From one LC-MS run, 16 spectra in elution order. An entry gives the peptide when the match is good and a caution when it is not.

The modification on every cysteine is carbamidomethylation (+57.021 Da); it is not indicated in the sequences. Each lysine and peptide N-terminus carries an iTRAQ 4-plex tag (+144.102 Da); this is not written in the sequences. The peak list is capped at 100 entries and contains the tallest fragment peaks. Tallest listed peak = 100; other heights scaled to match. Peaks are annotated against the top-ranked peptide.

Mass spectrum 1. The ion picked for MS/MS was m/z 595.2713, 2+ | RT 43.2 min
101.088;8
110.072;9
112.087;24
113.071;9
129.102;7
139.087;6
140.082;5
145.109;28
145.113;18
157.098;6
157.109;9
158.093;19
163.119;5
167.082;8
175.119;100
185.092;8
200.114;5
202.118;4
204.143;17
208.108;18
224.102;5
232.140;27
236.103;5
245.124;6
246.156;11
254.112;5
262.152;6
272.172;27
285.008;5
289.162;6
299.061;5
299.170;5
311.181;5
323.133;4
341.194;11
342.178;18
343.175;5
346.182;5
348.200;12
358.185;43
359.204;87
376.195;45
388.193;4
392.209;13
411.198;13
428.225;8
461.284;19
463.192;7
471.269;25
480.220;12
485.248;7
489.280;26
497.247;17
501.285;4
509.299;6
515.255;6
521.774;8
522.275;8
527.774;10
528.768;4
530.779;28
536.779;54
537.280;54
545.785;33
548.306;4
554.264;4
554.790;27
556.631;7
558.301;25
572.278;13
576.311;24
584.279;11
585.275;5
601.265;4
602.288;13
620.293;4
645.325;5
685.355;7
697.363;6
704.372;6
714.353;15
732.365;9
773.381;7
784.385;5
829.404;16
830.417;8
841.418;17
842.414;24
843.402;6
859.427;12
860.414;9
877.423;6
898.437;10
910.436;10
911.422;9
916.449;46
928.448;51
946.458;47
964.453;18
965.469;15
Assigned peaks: -
Rank 1: no confident match

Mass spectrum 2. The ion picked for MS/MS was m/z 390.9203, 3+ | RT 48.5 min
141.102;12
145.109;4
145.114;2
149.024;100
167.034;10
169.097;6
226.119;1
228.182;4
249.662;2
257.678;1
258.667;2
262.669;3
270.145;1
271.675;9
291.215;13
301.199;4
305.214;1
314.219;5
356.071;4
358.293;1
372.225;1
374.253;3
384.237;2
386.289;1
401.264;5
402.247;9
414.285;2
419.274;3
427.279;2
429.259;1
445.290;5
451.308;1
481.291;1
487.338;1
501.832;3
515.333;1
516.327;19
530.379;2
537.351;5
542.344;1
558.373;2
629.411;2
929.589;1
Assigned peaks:
mz,ion
291.215,y1
445.290,y3
516.327,y4
258.667,y4^2
629.411,y5
427.279,y3-H2O
145.109,tag ion
Rank 1: QRILAPGK
Certainty: weak

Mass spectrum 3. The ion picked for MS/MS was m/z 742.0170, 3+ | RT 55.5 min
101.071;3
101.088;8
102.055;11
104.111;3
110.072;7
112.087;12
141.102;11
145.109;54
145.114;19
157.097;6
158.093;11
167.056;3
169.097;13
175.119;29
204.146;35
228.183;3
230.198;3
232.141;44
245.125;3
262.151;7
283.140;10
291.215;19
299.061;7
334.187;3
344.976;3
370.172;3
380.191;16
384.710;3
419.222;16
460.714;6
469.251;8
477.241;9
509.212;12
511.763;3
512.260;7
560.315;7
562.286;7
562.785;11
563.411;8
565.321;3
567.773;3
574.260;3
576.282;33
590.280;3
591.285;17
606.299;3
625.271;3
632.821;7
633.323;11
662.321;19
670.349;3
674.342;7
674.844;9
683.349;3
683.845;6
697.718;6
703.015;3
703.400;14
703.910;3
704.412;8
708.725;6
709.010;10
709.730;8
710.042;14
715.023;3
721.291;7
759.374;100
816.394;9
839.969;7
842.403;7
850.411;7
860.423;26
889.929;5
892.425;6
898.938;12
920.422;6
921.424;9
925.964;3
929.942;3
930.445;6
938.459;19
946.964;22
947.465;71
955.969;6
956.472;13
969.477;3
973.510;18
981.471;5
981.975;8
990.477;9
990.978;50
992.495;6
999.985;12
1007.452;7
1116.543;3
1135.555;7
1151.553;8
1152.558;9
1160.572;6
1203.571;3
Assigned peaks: -
Rank 1: not identified

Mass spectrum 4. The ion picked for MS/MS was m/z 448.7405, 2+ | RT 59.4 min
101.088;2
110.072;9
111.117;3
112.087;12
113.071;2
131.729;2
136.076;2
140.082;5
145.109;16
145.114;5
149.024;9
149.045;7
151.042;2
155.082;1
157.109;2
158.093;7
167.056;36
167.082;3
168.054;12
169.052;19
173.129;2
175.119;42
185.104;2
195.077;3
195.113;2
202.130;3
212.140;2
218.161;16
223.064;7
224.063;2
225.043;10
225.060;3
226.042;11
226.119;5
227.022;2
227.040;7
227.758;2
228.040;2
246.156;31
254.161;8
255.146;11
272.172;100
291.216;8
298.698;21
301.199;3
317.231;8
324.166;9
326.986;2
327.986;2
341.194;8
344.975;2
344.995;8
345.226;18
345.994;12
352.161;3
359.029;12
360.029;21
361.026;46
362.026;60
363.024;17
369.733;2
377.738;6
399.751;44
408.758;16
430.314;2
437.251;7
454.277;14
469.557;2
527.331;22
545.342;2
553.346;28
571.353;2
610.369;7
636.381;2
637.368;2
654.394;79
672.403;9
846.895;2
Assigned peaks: -
Rank 1: unassigned

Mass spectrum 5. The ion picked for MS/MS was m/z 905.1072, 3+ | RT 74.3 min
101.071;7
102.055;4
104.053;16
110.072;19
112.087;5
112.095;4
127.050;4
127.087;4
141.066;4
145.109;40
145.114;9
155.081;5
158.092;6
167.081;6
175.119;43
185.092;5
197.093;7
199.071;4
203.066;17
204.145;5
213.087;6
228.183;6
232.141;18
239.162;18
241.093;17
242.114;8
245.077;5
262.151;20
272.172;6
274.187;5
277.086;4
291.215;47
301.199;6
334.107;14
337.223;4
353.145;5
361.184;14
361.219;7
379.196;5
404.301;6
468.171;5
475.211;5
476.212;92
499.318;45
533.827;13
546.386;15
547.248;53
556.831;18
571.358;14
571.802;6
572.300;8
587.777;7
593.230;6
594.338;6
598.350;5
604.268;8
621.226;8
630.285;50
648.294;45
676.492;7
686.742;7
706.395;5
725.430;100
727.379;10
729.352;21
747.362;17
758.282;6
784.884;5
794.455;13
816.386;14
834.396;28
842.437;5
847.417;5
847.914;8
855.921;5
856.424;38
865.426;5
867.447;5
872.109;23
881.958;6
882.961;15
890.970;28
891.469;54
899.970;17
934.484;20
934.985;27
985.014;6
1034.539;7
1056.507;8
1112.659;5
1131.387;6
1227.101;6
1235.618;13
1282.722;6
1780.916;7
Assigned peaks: -
Rank 1: unassigned

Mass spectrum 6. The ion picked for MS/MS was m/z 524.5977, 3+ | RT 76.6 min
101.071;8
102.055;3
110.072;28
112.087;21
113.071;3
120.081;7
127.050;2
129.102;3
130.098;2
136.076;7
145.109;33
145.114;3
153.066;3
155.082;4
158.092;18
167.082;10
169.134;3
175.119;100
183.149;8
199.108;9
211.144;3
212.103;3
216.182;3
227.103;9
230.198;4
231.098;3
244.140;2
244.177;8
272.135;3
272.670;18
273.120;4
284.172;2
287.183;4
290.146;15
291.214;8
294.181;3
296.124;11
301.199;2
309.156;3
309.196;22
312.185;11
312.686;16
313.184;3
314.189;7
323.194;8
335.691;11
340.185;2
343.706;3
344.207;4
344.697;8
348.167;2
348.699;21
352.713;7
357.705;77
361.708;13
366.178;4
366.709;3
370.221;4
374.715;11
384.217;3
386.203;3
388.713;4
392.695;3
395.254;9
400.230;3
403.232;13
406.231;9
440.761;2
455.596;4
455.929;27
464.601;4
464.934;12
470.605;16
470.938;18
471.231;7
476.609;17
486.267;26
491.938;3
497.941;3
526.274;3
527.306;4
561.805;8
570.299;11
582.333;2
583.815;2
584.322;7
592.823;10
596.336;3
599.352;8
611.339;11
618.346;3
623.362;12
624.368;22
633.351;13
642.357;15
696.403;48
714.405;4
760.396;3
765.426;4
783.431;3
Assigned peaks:
mz,ion
175.119,y1
290.146,y2
403.232,y3
760.396,y6
244.177,b1
272.670,b4^2
323.194,b5^2
158.092,y1-NH3
272.135,y2-H2O
273.120,y2-NH3
386.203,y3-NH3
486.267,y4-CH4SO
599.352,y5-CH4SO
696.403,y6-CH4SO
370.221,b3-H2O
527.306,b4-NH3
314.189,b5-H2O^2
714.405,b6-H3PO4
357.705,b6-H3PO4^2
406.231,b7-H3PO4^2
216.182,a1
491.938,p-H3PO4^3
112.087,immonium R-NH3
145.109,tag ion
Rank 1: VSGRTS[Phospho]PLM[Oxidation]LDR
Certainty: moderate
Other candidates: VSGRT[Phospho]SPLM[Oxidation]LDR (very weak)

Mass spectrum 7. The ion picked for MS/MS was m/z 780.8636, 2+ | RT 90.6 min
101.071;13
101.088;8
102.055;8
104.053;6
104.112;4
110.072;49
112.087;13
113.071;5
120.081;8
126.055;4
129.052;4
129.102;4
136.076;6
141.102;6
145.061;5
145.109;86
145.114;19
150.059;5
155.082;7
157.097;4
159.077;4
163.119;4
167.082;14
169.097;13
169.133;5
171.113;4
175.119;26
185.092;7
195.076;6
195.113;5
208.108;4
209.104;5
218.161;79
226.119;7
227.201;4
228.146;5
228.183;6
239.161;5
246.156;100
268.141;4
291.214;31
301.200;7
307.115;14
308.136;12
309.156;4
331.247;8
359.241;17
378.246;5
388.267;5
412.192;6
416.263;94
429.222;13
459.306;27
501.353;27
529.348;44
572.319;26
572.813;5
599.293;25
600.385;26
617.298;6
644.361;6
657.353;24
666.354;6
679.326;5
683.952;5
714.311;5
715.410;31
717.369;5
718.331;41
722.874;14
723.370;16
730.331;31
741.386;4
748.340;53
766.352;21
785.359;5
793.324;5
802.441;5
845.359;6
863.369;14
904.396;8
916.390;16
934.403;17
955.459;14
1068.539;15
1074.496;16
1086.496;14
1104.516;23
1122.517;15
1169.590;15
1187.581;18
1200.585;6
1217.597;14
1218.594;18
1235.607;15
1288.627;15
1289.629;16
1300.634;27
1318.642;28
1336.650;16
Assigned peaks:
mz,ion
150.059,y1
246.156,b1
359.241,b2
416.263,b3
529.348,b4
600.385,b5
715.410,b6
802.441,b7
572.319,b10^2
748.340,y7-H3PO4
863.369,y8-H3PO4
934.403,y9-H3PO4
1104.516,y11-H3PO4
1217.597,y12-H3PO4
657.353,b12-H3PO4^2
218.161,a1
331.247,a2
388.267,a3
501.353,a4
429.222,int. SGQR
101.071,immonium Q
104.053,immonium M
112.087,immonium R-NH3
145.109,tag ion
1218.594,y12-H3PO4 M+1
Rank 1: TLGLADSGQRST[Phospho]M
Certainty: weak
Other candidates: TLGLADSGQRS[Phospho]TM (very weak)

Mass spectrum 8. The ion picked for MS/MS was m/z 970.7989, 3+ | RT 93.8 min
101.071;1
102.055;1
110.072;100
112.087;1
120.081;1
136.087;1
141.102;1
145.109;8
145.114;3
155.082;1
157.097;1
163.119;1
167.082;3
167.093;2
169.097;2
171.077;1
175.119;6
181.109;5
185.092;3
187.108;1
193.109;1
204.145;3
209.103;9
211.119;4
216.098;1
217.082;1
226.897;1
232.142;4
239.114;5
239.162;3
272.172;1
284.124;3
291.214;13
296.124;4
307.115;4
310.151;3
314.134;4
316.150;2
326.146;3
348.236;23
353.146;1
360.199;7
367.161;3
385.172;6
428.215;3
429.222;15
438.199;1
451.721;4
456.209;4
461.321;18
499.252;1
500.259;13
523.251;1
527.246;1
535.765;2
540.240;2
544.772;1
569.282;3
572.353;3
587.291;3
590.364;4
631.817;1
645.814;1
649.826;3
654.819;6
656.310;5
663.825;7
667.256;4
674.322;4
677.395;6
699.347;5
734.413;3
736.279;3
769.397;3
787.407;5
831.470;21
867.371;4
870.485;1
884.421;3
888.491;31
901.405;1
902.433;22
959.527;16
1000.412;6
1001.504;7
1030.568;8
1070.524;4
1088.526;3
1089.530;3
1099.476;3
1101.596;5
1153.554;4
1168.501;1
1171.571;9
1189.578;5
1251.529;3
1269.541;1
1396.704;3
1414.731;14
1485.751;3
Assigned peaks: -
Rank 1: no peptide assigned

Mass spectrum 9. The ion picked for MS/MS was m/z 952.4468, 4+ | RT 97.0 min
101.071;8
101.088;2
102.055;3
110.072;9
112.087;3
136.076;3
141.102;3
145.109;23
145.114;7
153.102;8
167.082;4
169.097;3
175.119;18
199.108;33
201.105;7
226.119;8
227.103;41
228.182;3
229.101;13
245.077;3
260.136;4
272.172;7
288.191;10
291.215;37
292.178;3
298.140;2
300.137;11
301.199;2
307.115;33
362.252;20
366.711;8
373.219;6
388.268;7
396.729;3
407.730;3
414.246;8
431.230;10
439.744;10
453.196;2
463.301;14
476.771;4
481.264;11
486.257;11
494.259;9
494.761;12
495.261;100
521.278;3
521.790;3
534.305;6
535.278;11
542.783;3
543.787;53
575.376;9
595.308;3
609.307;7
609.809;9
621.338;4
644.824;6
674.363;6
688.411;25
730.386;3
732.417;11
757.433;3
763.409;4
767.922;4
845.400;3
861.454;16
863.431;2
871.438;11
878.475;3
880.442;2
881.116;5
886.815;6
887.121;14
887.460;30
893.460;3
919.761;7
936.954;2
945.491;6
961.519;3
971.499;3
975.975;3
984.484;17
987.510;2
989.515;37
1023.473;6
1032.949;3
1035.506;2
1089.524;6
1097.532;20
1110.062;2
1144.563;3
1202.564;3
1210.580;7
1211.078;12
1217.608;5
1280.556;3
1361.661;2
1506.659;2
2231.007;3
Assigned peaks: -
Rank 1: not identified

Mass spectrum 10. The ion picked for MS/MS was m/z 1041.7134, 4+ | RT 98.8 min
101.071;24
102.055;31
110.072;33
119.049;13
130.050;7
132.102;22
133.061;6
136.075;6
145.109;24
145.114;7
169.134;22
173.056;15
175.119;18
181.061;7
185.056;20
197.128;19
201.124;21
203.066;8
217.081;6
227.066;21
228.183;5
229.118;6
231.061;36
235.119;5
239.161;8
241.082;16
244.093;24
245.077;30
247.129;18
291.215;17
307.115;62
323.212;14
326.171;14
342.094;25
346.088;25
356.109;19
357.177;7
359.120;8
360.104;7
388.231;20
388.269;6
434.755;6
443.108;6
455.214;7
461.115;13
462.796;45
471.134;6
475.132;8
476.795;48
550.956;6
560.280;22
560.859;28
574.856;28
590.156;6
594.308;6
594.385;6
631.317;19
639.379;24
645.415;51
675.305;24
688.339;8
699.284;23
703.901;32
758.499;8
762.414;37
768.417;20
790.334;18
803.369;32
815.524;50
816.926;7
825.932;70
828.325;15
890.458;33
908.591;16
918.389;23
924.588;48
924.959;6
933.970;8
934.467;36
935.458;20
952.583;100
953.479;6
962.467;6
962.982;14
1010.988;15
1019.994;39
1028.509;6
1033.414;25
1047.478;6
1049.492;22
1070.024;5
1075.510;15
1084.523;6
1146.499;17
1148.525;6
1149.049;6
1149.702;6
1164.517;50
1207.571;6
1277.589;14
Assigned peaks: -
Rank 1: unidentified
Several fragments fit a peptide of similar m/z: LKDLGHPVEEEDESGDQEDDDDEIDDGDKDQDI, 4+, precursor 1041.21. Ions: y1 132.102, y2 247.129, b3 645.415, b4 758.499, y5 762.414, b5 815.524, b6 952.583, y8 1049.492, y9 1164.517

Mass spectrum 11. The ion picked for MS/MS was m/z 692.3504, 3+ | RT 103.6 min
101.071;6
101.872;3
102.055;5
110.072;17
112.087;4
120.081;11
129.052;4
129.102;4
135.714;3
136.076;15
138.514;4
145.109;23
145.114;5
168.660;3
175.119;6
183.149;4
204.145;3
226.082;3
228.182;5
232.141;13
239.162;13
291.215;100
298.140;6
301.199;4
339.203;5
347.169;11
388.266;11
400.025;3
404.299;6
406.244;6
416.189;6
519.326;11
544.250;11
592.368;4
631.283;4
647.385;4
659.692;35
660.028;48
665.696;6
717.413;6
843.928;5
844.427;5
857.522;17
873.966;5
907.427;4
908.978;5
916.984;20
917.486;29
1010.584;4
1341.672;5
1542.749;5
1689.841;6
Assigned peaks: -
Rank 1: unknown

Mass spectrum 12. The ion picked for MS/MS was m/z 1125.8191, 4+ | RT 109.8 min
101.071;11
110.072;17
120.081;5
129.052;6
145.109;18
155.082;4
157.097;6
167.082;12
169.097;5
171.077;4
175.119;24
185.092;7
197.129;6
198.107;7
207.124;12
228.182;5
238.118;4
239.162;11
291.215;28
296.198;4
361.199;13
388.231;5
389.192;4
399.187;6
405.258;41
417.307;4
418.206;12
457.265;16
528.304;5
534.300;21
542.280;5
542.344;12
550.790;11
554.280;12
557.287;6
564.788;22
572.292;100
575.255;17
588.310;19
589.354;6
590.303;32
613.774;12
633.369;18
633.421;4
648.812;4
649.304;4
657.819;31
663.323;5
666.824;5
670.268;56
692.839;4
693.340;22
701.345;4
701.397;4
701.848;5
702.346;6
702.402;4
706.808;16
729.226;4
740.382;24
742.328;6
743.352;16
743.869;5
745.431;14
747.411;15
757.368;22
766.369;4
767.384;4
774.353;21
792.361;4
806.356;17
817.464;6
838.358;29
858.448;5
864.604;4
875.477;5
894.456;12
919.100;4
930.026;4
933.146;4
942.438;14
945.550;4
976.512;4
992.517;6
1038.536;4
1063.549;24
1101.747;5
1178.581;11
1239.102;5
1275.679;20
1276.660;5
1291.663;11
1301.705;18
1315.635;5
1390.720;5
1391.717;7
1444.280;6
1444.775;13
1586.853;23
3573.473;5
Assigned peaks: -
Rank 1: no reliable match

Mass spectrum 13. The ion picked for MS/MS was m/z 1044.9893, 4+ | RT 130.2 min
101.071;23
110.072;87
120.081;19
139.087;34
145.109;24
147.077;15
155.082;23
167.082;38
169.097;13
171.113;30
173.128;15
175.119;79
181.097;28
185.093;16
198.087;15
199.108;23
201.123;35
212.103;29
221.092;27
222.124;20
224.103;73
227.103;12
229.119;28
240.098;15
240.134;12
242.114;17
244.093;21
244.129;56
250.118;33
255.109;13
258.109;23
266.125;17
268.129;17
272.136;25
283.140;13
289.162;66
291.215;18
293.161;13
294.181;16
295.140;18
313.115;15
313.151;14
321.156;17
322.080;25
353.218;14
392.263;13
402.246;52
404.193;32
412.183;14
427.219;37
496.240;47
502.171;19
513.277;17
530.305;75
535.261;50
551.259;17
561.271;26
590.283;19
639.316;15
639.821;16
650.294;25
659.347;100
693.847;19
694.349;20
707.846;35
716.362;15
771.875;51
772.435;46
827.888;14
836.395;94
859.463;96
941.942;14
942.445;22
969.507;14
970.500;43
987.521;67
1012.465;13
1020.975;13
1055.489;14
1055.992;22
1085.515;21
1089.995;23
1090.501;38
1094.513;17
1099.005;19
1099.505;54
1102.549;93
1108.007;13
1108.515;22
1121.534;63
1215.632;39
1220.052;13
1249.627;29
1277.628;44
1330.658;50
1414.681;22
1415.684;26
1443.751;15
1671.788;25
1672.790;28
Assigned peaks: -
Rank 1: not identified

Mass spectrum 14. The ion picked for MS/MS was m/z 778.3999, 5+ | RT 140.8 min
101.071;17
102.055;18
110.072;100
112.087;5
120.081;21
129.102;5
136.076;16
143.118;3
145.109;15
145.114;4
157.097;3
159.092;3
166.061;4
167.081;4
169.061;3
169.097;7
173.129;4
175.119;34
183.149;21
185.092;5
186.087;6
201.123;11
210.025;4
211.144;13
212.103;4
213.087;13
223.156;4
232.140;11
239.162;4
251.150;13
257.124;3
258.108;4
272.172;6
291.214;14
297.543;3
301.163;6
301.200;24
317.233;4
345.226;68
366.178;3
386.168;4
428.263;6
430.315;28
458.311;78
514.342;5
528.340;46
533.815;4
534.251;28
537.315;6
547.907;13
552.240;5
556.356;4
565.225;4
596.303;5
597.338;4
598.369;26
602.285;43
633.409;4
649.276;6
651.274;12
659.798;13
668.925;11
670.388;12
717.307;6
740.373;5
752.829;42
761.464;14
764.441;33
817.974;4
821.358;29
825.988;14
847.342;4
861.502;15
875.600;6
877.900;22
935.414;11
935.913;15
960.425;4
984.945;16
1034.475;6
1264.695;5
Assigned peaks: -
Rank 1: not identified

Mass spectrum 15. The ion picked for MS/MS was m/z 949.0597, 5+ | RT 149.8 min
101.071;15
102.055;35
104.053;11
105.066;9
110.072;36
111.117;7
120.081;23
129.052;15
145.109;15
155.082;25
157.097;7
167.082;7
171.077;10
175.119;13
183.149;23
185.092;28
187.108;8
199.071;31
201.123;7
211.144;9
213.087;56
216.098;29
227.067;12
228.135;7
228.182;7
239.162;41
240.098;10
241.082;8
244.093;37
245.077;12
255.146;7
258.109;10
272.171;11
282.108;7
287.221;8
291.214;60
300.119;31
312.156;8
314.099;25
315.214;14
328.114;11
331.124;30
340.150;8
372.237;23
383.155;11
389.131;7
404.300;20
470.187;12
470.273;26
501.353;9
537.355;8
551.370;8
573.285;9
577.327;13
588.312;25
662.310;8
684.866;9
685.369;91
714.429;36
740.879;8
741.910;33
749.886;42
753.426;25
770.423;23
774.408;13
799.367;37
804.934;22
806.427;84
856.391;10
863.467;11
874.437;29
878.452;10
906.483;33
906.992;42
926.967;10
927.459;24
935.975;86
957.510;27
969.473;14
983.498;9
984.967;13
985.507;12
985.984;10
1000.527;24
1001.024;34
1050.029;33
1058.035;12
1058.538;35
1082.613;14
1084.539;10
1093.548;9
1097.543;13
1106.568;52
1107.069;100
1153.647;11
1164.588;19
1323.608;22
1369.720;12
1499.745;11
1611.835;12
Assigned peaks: -
Rank 1: no confident match

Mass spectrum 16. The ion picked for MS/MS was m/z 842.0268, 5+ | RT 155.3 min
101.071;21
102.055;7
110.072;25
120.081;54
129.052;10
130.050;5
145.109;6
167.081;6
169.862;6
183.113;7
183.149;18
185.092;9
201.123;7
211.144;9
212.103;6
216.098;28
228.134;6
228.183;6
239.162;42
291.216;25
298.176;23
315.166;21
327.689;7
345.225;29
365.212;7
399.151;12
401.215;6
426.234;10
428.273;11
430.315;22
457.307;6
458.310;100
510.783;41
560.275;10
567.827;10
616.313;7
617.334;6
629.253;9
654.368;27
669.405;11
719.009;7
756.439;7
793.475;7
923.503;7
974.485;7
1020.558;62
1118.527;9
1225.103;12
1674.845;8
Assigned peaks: -
Rank 1: no reliable match

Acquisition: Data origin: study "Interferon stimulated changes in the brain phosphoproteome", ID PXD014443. Organism(s): Mus musculus. Urea/thiourea lysis, reduction/alkylation, trypsin digestion, 4-plex iTRAQ labelling, phosphopeptide enrichment into single, multi and non-phosphorylated pools, offline HILIC fractionation (10 fractions), DDA on Q Exactive Plus. Proteins were proteolysed with trypsin.